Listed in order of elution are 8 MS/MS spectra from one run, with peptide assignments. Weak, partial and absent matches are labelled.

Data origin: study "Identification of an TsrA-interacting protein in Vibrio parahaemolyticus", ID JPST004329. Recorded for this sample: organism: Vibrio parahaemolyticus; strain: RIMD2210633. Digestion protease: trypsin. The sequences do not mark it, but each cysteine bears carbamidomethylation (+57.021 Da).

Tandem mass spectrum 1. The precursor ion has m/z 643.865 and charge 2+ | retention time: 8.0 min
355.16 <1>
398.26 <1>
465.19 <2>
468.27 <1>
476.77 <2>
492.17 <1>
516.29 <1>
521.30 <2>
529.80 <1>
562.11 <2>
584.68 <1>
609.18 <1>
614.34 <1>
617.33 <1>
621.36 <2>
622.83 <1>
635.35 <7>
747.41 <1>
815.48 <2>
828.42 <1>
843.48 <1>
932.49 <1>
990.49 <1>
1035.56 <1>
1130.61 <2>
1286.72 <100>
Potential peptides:
1. RVVSVETAQAAR (0.80)
Matched peaks: b9-H2O^2 476.77, y5 516.29, y6 617.33, precursor-NH3^2 635.35, y8-NH3 828.42, y9 932.49, y11 1130.61, precursor 1286.72

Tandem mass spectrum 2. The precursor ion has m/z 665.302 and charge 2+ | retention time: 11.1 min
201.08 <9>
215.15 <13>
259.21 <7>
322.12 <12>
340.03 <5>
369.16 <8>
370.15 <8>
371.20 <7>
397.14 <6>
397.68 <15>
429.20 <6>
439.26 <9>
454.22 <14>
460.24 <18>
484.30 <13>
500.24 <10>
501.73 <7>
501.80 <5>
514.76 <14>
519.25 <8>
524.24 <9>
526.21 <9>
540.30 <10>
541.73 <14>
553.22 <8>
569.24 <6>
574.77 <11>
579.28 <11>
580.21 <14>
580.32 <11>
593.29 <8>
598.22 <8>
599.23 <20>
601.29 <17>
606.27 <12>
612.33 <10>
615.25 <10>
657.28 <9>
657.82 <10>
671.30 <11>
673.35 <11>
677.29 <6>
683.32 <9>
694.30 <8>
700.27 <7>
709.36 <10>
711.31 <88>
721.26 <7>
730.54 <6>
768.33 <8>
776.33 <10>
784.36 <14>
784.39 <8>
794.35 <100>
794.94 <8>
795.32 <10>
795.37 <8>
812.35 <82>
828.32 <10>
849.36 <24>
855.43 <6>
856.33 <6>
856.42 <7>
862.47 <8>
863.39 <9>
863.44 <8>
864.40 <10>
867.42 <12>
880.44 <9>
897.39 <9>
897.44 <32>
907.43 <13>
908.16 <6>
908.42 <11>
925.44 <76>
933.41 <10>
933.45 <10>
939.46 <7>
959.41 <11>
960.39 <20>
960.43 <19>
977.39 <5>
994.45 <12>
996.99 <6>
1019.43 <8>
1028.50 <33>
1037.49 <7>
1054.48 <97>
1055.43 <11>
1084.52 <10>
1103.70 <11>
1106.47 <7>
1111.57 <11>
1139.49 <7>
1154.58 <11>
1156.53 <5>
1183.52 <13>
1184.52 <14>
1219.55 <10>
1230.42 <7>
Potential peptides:
1. DHSGSNLTLEEGA (0.95)
Modified residues: none
Backbone bonds with an ion: 7 of 12
Matched peaks: b4 397.14, b8-H2O^2 397.68, b9-H2O^2 454.22, b6-H2O 580.21, b6 598.22, y6-H2O 601.29, a7 683.32, b7 711.31, a8 784.36, b8-H2O 794.35, b8-NH3 795.32, b8 812.35, a9 897.44, b9-H2O 907.43, b9-NH3 908.42, b9 925.44, y9 933.45, b10 1054.48, b11 1183.52

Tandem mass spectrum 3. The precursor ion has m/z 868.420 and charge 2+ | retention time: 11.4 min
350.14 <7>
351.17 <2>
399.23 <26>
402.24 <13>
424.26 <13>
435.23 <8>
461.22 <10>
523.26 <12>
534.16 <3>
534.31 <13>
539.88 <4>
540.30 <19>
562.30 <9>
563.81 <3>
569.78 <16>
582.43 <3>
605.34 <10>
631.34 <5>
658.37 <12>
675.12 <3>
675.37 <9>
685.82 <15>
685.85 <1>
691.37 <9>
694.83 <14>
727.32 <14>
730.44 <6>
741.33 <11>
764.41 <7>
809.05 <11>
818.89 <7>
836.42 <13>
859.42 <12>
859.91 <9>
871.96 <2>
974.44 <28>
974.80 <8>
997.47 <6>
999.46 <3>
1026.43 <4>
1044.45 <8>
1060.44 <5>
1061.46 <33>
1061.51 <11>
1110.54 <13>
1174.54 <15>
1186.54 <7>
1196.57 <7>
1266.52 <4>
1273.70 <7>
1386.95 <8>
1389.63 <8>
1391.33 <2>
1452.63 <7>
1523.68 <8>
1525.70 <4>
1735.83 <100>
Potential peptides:
1. VIADYISAM(+15.99)TDGHAQK (0.99)
Modified residues: oxidation on M9
Backbone bonds with an ion: 8 of 15
Matched peaks: int. ADY 350.14, b4 399.23, y5-NH3 523.26, y5 540.30, b5 562.30, b6 675.37, y15^2 818.89, precursor-CH4SO^2 836.42, precursor-H2O^2 859.42, precursor-NH3^2 859.91, y9 974.44, y10-CH4SO 997.47, y10-NH3 1044.45, y10 1061.46, y11 1174.54, b11 1196.57, y13 1452.63, y14 1523.68, precursor 1735.83

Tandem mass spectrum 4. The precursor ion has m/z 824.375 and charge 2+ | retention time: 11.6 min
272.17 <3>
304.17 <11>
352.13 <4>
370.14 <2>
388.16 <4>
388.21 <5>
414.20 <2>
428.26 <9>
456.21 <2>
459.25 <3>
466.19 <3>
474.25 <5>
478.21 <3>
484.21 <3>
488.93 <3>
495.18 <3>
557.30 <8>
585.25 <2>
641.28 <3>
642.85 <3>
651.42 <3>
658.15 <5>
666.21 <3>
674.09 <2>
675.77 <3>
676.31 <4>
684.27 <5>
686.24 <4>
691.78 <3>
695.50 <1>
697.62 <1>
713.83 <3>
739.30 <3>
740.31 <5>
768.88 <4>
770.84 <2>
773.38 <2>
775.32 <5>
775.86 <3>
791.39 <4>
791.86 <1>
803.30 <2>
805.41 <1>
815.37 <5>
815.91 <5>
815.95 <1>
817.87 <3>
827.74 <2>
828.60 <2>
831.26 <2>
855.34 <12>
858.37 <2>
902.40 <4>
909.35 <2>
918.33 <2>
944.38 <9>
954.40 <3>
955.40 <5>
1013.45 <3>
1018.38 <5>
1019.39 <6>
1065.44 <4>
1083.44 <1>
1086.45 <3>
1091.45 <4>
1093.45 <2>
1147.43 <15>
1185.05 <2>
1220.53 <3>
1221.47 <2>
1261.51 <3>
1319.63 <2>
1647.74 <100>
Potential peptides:
1. ADLKEFSESYEDSK (0.75)
Matched peaks: b4 428.26, y4 478.21, b5 557.30, y5 641.28, b7-H2O 773.38, b7 791.39, precursor-H2O^2 815.37, y8 944.38, y9 1091.45, precursor 1647.74

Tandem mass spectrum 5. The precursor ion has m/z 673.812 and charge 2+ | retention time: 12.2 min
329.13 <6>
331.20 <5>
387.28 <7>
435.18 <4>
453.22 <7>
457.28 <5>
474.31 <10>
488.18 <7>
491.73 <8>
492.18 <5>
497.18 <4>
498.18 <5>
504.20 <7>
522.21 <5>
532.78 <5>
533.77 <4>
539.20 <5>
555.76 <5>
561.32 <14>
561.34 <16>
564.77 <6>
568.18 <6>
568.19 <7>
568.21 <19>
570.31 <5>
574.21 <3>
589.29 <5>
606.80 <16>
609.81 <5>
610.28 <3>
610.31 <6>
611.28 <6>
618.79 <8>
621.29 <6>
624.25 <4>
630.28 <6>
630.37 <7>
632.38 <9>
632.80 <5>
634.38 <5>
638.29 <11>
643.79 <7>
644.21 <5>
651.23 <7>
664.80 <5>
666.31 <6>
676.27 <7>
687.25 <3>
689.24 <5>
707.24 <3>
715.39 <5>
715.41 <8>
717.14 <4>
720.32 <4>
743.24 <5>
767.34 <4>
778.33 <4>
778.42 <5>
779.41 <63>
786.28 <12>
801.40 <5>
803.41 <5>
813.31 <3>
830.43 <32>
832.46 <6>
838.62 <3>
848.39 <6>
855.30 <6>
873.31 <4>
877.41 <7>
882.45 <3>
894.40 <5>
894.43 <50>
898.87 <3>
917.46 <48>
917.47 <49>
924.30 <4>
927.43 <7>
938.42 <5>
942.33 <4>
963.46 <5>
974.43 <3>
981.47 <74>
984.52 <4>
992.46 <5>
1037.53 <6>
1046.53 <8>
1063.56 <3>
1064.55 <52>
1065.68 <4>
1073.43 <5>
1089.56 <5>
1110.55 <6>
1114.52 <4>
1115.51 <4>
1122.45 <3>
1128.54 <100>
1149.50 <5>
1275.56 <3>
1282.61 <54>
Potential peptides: no confident match

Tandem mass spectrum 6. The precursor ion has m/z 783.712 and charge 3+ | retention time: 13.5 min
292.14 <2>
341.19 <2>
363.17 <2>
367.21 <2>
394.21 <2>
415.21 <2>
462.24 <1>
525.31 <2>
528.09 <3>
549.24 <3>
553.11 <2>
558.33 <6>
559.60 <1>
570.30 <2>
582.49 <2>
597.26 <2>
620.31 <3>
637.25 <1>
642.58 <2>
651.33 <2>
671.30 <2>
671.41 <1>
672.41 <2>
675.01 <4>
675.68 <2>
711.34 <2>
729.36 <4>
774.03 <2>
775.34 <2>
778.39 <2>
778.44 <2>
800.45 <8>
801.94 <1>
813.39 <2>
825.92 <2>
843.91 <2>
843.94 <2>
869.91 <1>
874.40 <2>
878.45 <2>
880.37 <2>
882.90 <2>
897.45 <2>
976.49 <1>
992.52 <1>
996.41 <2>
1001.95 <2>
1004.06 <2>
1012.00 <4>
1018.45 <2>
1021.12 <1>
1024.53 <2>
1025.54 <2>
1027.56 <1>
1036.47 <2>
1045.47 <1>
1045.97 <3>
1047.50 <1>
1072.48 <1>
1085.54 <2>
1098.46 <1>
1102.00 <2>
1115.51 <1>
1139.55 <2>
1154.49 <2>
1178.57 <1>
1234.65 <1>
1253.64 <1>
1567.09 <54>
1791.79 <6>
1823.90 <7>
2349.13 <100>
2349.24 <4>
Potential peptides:
1. YYAQHGFETIDSHELPNSLK (0.99)
Modified residues: none
Backbone bonds with an ion: 15 of 19
Matched peaks: b9^2 549.24, y5 558.33, y10^2 570.30, b10-NH3^2 597.26, y6 671.41, y19^3 729.36, b13^2 775.34, y7 800.45, y15^2 843.91, y17^2 976.49, b8 996.41, b17^2 1001.95, y18^2 1012.00, y9 1024.53, y9 M+1 1025.54, b18-H2O^2 1036.47, b18^2 1045.47, b18^2 M+1 1045.97, b19^2 1102.00, y10 1139.55, y11-H2O 1234.65, b15 1791.79, y16 1823.90, precursor 2349.13

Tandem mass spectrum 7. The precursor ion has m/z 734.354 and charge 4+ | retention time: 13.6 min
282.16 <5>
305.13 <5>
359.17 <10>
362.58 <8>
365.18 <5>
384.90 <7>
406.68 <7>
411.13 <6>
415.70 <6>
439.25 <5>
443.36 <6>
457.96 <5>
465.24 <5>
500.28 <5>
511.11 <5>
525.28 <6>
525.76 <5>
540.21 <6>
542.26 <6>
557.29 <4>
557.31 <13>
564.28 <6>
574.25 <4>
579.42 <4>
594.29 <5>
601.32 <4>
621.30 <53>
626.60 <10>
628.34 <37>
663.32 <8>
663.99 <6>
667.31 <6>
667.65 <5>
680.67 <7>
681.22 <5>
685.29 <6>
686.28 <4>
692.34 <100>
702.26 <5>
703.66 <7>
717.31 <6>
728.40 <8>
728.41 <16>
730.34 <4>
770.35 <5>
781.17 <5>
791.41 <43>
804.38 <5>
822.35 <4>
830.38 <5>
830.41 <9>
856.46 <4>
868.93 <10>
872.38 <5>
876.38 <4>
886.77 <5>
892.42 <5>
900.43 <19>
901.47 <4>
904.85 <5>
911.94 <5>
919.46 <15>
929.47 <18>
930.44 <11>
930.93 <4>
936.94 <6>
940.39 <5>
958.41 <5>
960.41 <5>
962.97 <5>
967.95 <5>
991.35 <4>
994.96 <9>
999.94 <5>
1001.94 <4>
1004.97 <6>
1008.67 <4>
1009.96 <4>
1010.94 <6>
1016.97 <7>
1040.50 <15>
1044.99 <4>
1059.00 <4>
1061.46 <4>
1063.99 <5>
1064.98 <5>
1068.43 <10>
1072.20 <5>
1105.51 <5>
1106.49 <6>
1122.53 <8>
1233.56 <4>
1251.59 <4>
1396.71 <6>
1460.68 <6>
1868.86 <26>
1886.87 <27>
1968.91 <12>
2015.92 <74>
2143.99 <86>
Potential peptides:
1. MRHYEIVFM(+15.99)VHPDQSEQVAGM(+15.99)IER (0.90)
Modified residues: oxidation on M9 and oxidation on M21
Backbone bonds with an ion: 10 of 23
Matched peaks: b5^2 359.17, b6^2 415.70, b7^2 465.24, y4-CH4SO 500.28, y5-CH4SO 557.31, y4 564.28, y5 621.30, y6-CH4SO 628.34, y6 692.34, b5 717.31, y7 791.41, b6 830.41, b14^2 900.43, y8-H2O 901.47, y8 919.46, b7 929.47, y17-NH3^2 994.96, b16-NH3^2 999.94, b17-NH3^2 1063.99, b15-H2O 1868.86, b15 1886.87, b16 2015.92, b17 2143.99

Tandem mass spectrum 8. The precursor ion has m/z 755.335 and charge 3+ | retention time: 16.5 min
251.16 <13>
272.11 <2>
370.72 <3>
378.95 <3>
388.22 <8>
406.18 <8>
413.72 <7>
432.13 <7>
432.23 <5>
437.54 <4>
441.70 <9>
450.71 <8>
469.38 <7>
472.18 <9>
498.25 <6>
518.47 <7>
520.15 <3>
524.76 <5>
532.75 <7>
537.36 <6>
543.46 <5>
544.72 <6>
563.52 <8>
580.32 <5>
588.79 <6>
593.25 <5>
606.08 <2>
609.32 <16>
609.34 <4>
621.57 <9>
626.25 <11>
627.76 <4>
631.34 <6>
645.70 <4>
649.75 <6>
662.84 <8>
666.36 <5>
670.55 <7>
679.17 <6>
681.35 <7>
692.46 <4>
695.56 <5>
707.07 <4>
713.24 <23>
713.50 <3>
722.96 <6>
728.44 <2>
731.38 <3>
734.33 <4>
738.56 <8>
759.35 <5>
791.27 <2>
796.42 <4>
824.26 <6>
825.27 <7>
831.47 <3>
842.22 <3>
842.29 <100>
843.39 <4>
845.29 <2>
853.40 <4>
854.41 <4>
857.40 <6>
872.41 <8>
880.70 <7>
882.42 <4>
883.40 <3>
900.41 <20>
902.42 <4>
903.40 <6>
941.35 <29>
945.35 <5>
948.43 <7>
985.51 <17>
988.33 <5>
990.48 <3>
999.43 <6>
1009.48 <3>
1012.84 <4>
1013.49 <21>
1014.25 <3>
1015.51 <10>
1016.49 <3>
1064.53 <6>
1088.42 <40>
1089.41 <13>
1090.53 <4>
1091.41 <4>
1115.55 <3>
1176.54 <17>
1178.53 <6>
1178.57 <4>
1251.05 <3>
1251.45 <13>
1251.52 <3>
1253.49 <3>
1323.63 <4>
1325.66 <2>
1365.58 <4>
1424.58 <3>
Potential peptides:
1. LHVMAGM(+15.99)SGLYFVECMDCK (0.85)
2. LHVM(+15.99)AGMSGLYFVECMDCK (0.05)
Modified residues: oxidation on M7
Backbone bonds with an ion: 8 of 18
Matched peaks (top candidate): b9-H2O^2 441.70, b9^2 450.71, y8^2 544.72, b6 609.32, y9^2 626.25, y5 713.24, y6-NH3 825.27, y6 842.29, b8 843.39, a9 872.41, b9 900.41, y7 941.35, b10 1013.49, y8 1088.42, b12 1323.63